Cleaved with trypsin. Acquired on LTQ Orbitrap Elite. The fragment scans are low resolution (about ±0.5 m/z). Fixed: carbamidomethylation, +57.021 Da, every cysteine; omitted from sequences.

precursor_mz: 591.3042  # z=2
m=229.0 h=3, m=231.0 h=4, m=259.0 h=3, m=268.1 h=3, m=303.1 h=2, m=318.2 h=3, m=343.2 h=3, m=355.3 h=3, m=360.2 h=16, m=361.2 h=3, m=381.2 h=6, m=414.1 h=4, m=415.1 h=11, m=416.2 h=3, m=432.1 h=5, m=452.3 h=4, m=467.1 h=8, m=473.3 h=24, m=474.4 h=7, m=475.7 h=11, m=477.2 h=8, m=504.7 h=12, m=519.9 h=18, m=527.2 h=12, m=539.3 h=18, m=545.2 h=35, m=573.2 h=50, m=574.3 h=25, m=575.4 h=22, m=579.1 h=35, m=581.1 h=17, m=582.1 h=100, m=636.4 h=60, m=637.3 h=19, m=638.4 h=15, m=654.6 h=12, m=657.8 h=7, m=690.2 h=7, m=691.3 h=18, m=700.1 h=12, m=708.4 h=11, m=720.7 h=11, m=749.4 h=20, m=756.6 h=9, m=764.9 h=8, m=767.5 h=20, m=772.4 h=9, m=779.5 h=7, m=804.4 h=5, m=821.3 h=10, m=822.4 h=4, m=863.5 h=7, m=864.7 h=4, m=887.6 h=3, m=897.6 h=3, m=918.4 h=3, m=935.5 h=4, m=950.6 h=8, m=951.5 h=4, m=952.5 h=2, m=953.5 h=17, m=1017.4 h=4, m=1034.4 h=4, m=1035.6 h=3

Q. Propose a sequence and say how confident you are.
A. NNWEVSALSR(+6)
Match confidence: 0.99

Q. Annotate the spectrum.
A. 268.1 y_2 | 381.2 y_3 | 452.3 y_4 | 539.3 y_5 | 638.4 y_6 | 767.5 y_7 | 953.5 y_8 | 477.2 y_8^2+ | 229.0 b_2 | 415.1 b_3 | 749.4 y_7-18 | 935.5 y_8-18 | 527.2 b_4-17 | 582.1 precursor-18^2+ | 416.2 b_3 isotope

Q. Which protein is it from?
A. DNA-dependent protein kinase catalytic subunit (PRKDC, P78527), residues 811 to 820.